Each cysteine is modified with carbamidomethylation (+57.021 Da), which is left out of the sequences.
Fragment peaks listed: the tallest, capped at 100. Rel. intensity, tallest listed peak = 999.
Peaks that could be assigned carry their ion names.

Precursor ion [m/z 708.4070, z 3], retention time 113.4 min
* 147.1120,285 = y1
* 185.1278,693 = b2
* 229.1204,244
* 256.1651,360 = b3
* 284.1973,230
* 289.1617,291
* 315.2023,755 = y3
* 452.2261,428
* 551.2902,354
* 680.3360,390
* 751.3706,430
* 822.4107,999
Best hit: LAALGIDLPVVATPAGSYVPAK - 0.60
Neutral mass: 2122.199 Da
Looks chimeric with: LGLYPADLAEGSIAAEVYGGR (3+, m/z 708.03): b3 284.1973, y3 289.1617, y4 452.2261, y5 551.2902, y6 680.3360, y7 751.3706, y8 822.4107

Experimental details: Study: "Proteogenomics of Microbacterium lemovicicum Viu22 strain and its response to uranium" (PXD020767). Source organism: Microbacterium sp. LEw-1055. Shotgun proteomics of the bacterium Microbacterium lemovicicum Viu22 exposed to 10 µM uranyl nitrate versus an untreated control, sampled at 30 min, 4 h and 24 h. Proteins were identified against a database derived from the strain's complete genome. Conditions of this sample: strain: Viu22. The digest was prepared with trypsin. These spectra were measured on Q Exactive HF.